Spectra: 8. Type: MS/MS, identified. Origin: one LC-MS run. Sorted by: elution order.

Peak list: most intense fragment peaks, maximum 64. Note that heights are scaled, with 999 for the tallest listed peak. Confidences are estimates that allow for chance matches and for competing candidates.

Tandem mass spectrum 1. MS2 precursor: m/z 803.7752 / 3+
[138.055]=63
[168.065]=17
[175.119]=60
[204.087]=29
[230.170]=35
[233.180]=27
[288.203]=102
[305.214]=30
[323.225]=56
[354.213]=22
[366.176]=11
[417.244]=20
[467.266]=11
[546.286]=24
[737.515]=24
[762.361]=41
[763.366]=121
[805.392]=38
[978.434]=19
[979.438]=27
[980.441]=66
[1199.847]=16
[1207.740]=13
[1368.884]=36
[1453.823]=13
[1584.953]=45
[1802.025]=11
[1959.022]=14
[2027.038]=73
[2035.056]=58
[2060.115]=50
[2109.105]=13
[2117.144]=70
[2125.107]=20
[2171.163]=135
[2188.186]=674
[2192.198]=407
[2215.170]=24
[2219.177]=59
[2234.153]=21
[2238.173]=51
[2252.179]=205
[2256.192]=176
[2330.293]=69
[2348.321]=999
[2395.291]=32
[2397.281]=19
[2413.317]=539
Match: (tmtpro)-K(tmtpro)M(ox)K(tmtpro)DTDSEEEIR (good, 90%)
Precursor mass error: -0.0 ppm | Order not shown by the fragments: M2-D4, T5-D6, S7-E8
Identified fragments: 288.203 is y2, 175.119 is y1, 762.361 is y6, 305.214 is intact tag, 737.515 is b1, 546.286 is y4, 417.244 is y3, 978.434 is y8

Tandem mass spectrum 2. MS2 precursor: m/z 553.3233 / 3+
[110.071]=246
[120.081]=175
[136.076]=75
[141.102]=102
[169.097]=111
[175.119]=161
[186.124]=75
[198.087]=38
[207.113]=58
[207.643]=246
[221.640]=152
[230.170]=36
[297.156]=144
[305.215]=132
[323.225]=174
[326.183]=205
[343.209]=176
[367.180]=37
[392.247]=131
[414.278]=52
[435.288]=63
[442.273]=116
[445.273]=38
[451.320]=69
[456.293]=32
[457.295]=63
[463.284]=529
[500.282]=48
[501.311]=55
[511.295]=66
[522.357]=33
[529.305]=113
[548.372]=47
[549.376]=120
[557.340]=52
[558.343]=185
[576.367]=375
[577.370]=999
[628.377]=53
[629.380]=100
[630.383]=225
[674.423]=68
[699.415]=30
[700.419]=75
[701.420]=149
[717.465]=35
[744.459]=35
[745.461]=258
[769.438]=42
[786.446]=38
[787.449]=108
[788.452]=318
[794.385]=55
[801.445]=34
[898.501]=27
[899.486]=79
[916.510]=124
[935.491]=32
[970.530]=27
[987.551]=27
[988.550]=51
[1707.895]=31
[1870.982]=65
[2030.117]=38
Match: (tmtpro)-SALPAQSAATLPAR (firm, 99%)
Precursor mass error: -0.2 ppm | Species: Rattus norvegicus | Order not shown by the fragments: P4-A5, P12-A13
Identified fragments: 463.284 is b2, 576.367 is b3, 326.183 is y3-NH3, 343.209 is y3, 175.119 is y1, 297.156 is internal-PAQ, 305.215 is intact tag, 392.247 is b1, 435.288 is a2, 628.377 is y6, 557.340 is y5, 548.372 is a3, 786.446 is y8, 445.273 is b2-H2O, 744.459 is b5, 456.293 is y4, 699.415 is y7

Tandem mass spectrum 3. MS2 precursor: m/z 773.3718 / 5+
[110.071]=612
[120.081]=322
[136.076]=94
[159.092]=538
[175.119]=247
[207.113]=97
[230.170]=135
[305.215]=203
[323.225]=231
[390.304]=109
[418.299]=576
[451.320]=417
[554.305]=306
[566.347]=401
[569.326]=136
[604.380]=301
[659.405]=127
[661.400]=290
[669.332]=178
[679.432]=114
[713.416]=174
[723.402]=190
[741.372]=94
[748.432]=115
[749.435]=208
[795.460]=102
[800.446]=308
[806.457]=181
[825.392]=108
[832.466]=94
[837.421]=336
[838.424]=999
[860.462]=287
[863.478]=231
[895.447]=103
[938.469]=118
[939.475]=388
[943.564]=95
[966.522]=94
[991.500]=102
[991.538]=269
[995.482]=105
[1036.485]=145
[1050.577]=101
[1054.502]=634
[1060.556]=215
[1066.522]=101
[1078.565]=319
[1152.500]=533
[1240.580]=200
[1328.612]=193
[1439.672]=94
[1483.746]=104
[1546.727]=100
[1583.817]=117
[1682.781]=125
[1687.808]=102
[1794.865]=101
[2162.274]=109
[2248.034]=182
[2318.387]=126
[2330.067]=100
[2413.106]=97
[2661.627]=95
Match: (tmtpro)-M(ox)TVAHMWFDNQIHEADTTENQSGVSFDK(tmtpro) (good, 90%)
Precursor mass error: +0.1 ppm | Order not shown by the fragments: M1-A4, W7-D9, N10-I12, H13-V24
Identified fragments: 110.071 is imm H, 159.092 is imm W, 451.320 is y1, 566.347 is y2, 120.081 is imm F, 800.446 is y4, 860.462 is b5, 305.215 is intact tag, 723.402 is b4, 713.416 is y3, 659.405 is b4-CH4SO, 991.500 is b6, 1794.865 is b12, 2330.067 is b17-H2O, 1439.672 is b9, 832.466 is a5
Apparently also in the isolation window: (tmtpro)-LWGSGGQSWDTPADELHR [z=3] - 175.119 is y1, 554.305 is y4, 604.380 is b2, 661.400 is b3, 669.332 is y5, 748.432 is b4, 837.421 is y7, 938.469 is y8

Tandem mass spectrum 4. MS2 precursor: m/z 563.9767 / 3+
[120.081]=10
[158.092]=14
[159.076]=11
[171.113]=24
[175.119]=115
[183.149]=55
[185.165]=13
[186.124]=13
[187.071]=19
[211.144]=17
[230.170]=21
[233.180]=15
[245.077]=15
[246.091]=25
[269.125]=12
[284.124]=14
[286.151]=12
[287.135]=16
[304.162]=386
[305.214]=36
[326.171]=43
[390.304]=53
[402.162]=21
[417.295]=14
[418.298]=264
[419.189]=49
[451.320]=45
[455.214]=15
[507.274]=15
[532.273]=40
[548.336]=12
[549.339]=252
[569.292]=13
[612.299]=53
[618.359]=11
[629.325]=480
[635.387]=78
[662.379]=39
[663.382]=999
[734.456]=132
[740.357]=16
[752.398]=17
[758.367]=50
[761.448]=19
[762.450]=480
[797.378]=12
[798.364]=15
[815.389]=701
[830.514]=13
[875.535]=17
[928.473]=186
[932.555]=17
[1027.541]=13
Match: (tmtpro)-IMNVIGEPIDER (firm, 99%)
Precursor mass error: -0.5 ppm | Order not shown by the fragments: none
Identified fragments: 663.382 is b3, 815.389 is y7, 762.450 is b4, 629.325 is y5, 304.162 is y2, 418.298 is b1, 549.339 is b2, 928.473 is y8, 734.456 is a4, 175.119 is y1, 635.387 is a3, 183.149 is internal-PI-CO, 390.304 is a1, 612.299 is y5-NH3, 758.367 is y6, 419.189 is y3, 326.171 is internal-PID, 532.273 is y4, 305.214 is intact tag, 246.091 is internal-MN, 171.113 is internal-IG, 402.162 is y3-NH3, 187.071 is internal-GE, 932.555 is b6, 211.144 is internal-PI, 875.535 is b5, 287.135 is y2-NH3, 740.357 is y6-H2O, 798.364 is y7-NH3, 245.077 is internal-DE, 455.214 is internal-EPID, 284.124 is internal-GEP, 158.092 is y1-NH3, 1027.541 is y9, 286.151 is y2-H2O, 797.378 is y7-H2O, 159.076 is internal-GE-CO

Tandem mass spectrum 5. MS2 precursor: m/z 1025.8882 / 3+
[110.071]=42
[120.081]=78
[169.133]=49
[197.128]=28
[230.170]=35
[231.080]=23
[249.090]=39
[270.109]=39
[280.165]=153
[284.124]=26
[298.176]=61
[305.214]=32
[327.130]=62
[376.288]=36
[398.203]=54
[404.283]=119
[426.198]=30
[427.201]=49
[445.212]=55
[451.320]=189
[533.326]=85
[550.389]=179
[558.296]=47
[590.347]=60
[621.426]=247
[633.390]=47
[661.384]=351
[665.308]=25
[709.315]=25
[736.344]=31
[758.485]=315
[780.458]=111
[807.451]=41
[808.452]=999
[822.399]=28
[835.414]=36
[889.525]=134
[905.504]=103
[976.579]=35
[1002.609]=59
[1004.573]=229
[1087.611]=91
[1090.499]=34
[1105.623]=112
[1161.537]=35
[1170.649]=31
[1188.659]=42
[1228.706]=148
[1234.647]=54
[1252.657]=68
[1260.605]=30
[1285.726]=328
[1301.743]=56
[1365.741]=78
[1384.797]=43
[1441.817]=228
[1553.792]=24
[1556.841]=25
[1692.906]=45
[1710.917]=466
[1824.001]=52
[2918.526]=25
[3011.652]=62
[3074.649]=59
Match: (tmtpro)-VEGAFPVTM(ox)LPGDGVGPELMHAVK(tmtpro) (firm, 99%)
Precursor mass error: -0.1 ppm | Species: Rattus norvegicus | Order not shown by the fragments: P11-G12, P17-E18
Identified fragments: 808.452 is b5, 1710.917 is y14, 661.384 is b4, 1285.726 is y9, 758.485 is y4, 621.426 is y3, 1004.573 is b7, 1441.817 is y11, 451.320 is y1, 550.389 is y2, 280.165 is internal-PVT-H2O, 1228.706 is y8, 889.525 is y5, 404.283 is b1, 1105.623 is b8, 780.458 is a5, 905.504 is b6, 1087.611 is b8-H2O, 533.326 is b2, 120.081 is imm F, 1365.741 is b10, 1252.657 is b9, 327.130 is internal-PGDG, 298.176 is internal-PVT, 590.347 is b3, 1002.609 is y6, 1301.743 is b10-CH4SO, 445.212 is internal-PVTM(ox), 1234.647 is b9-H2O, 1824.001 is y15, 169.133 is internal-PV-CO, 633.390 is a4, 558.296 is internal-PVTM(ox)L, 1692.906 is y14-H2O, 1384.797 is y10, 110.071 is imm H, 1188.659 is b9-CH4SO, 249.090 is internal-TM(ox), 270.109 is internal-PGD, 376.288 is a1, 976.579 is a7, 305.214 is intact tag, 426.198 is internal-PGDGV, 197.128 is internal-PV, 284.124 is internal-GPE, 1556.841 is y12, 231.080 is internal-TM(ox)-H2O

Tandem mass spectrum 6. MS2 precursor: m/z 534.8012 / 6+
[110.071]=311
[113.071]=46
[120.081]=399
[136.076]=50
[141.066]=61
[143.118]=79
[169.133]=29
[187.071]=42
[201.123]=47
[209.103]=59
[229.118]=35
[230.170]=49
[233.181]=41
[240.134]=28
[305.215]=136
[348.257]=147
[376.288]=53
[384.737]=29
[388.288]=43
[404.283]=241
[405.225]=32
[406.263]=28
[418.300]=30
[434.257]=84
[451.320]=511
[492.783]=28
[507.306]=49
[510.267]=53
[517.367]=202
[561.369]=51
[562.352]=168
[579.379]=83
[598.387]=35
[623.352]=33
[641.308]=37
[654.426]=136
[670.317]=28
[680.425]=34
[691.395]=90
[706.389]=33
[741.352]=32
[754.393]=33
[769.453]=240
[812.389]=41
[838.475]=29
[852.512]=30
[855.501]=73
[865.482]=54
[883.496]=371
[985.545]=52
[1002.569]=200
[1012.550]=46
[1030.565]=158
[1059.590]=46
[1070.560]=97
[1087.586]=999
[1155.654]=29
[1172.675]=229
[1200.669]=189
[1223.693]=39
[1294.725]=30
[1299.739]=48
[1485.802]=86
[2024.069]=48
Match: (tmtpro)-VIHDNFGIVEGLMTTVHAITATQK(tmtpro) (firm, 99%)
Precursor mass error: -1.1 ppm | Order not shown by the fragments: E10-G11, L12-I19, T20-A21
Identified fragments: 1087.586 is b7, 451.320 is y1, 120.081 is imm F, 883.496 is b5, 110.071 is imm H, 404.283 is b1, 769.453 is b4, 1172.675 is a8, 517.367 is b2, 1002.569 is y16++, 1200.669 is b8, 562.352 is y2-NH3, 1030.565 is b6, 654.426 is b3, 305.215 is intact tag, 1070.560 is b7-NH3, 1485.802 is b11, 579.379 is y2, 855.501 is a5, 209.103 is internal-HA, 376.288 is a1, 561.369 is y2-H2O, 1299.739 is b9, 201.123 is internal-TV, 1059.590 is a7, 1012.550 is b6-H2O, 187.071 is internal-EG, 229.118 is internal-VE, 680.425 is y3, 852.512 is y5

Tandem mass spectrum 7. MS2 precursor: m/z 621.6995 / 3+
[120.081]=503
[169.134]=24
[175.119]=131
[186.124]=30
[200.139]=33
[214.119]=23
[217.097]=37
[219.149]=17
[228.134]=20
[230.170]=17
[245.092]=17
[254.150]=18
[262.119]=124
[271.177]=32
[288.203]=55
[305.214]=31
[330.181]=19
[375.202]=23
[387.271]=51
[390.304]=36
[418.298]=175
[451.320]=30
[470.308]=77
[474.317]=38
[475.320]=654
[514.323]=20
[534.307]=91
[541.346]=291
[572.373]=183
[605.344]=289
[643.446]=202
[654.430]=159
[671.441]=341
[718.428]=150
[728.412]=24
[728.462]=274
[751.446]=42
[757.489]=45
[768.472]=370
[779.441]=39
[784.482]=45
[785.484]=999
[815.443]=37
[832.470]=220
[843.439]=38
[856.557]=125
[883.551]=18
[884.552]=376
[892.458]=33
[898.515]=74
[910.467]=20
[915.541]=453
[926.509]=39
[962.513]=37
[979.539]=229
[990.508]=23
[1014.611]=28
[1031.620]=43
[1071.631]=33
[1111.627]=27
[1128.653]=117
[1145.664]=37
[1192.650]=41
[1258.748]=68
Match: (tmtpro)-LGPVGGVFNLAM(ox)VLR (firm, 99%)
Precursor mass error: -0.3 ppm | Species: Rattus norvegicus | Order not shown by the fragments: none
Identified fragments: 785.484 is b6, 475.320 is b2, 120.081 is imm F, 915.541 is y8-CH4SO, 884.552 is b7, 768.472 is y7-CH4SO, 671.441 is b4, 541.346 is y5-CH4SO, 605.344 is y5, 728.462 is b5, 979.539 is y8, 832.470 is y7, 643.446 is a4, 572.373 is b3, 418.298 is b1, 654.430 is y6-CH4SO, 718.428 is y6, 175.119 is y1, 856.557 is a7, 262.119 is internal-FN, 1128.653 is y11-CH4SO, 534.307 is y4, 470.308 is y4-CH4SO, 1258.748 is b10, 288.203 is y2, 387.271 is y3, 757.489 is a6, 1031.620 is b8, 1192.650 is y11, 815.443 is y7-NH3, 962.513 is y8-NH3, 1145.664 is b9, 390.304 is a1, 1071.631 is y10-CH4SO, 200.139 is internal-NL-CO, 271.177 is y2-NH3, 305.214 is intact tag, 1014.611 is y9-CH4SO, 375.202 is internal-FNL, 214.119 is internal-VGG, 228.134 is internal-NL, 254.150 is internal-GPV

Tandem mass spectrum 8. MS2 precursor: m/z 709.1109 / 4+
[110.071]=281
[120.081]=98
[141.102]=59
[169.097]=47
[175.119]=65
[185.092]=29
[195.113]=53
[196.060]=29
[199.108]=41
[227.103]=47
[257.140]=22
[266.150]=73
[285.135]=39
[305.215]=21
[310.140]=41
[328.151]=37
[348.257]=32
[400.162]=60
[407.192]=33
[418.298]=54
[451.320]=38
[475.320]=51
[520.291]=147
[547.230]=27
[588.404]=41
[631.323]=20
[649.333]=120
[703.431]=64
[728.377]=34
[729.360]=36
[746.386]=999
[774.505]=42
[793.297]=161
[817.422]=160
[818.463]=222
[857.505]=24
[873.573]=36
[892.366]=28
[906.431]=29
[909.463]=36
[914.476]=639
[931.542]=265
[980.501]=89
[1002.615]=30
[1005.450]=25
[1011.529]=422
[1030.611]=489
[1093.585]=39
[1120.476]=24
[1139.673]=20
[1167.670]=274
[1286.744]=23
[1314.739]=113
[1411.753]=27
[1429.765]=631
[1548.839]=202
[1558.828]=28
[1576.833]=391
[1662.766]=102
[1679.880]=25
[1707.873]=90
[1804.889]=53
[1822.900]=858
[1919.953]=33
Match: (tmtpro)-LGIDDLVHFDFMDPPAPETLMR (firm, 99%)
Precursor mass error: -0.2 ppm | Species: Rattus norvegicus | Order not shown by the fragments: T19-M21
Identified fragments: 746.386 is y6, 1822.900 is b13, 914.476 is y8, 1429.765 is b10, 1030.611 is b7, 1011.529 is y9, 1576.833 is b11, 110.071 is imm H, 1167.670 is b8, 931.542 is b6, 818.463 is b5, 1548.839 is a11, 817.422 is y7, 520.291 is y4, 649.333 is y5, 1314.739 is b9, 120.081 is imm F, 1707.873 is b12, 266.150 is internal-PPA, 175.119 is y1, 703.431 is b4, 400.162 is internal-HFD, 141.102 is internal-PA-CO, 418.298 is b1, 1804.889 is b13-H2O, 195.113 is internal-PP, 475.320 is b2, 227.103 is internal-PE, 169.097 is internal-PA, 588.404 is b3, 310.140 is internal-DPP, 199.108 is internal-PE-CO, 285.135 is internal-HF, 328.151 is internal-PET, 729.360 is y6-NH3, 728.377 is y6-H2O, 1919.953 is b14, 1002.615 is a7, 1558.828 is b11-H2O, 547.230 is internal-HFDF, 1411.753 is b10-H2O, 1679.880 is a12, 1286.744 is a9, 257.140 is internal-HF-CO, 305.215 is intact tag, 1139.673 is a8, 631.323 is y5-H2O

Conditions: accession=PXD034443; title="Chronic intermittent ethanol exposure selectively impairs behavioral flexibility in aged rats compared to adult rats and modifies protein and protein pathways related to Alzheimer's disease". The sample derives from Rattus norvegicus. Recorded for this sample: material: hippocampus; time: aged (70 weeks old at start); tmt mix: ethanol gavage and water gavage rats; fraction: 3. The enzyme used for digestion was trypsin. Instrument = Q Exactive HF.